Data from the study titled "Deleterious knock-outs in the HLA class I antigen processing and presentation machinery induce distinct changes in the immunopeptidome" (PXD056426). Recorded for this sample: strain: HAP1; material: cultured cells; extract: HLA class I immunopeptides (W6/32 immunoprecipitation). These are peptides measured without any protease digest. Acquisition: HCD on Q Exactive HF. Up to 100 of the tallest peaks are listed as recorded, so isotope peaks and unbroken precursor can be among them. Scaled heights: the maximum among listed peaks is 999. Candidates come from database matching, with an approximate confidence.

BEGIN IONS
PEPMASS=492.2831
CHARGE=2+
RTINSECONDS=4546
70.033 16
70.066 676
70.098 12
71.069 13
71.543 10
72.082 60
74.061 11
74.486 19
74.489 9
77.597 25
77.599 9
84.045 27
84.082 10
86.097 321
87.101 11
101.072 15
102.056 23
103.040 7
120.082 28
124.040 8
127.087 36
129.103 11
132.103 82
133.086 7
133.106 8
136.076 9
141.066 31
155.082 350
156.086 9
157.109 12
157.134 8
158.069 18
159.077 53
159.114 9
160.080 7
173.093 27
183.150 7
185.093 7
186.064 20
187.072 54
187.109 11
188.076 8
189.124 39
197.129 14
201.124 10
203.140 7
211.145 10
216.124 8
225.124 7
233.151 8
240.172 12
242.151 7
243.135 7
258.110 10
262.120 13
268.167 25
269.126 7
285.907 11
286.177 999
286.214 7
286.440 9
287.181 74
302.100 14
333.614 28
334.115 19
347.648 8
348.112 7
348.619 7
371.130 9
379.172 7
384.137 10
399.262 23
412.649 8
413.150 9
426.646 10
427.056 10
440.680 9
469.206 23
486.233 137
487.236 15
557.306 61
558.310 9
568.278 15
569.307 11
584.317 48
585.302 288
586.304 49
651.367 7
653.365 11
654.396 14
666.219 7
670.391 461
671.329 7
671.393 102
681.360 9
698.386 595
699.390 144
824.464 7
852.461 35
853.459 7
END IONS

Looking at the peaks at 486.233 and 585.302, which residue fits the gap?
A gap of 99.069 fits valine (V), residue mass 99.068.

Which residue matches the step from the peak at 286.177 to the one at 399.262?
They sit 113.085 apart, and that matches leucine or isoleucine (L/I) (residue mass 113.084).

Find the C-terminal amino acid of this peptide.
The residue is leucine or isoleucine (L/I).

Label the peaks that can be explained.
132.103 y1, 189.124 y2, 286.177 y3, 399.262 y4, 486.233 b4, 585.302 b5, 698.386 b6, 852.461 b8, 268.167 y3-H2O, 269.126 b2-NH3, 469.206 b4-NH3, 568.278 b5-NH3, 681.360 b6-NH3, 557.306 a5, 670.391 a6, 824.464 a8, 127.087 PG-CO internal, 155.082 PG internal, 183.150 LP-CO internal, 211.145 LP internal, 70.066 imm. P, 72.082 imm. V, 84.045 imm. E-H2O, 86.097 imm. L/I, 102.056 imm. E, 71.069 imm. P isotope, 87.101 imm. L/I isotope, 133.106 y1 isotope, 156.086 PG internal isotope, 287.181 y3 isotope, 487.236 b4 isotope, 558.310 a5 isotope, 586.304 b5 isotope, 671.393 a6 isotope, 699.390 b6 isotope, 853.459 b8 isotope

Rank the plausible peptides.
1) REAEVLPGL (99%)

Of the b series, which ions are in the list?
b4, b5, b6 and b8.

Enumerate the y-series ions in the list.
y1, y2, y3 and y4.

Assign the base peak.
m/z 286.177 is due to y3, that is, the last 3 residues (PGL), charge 1+.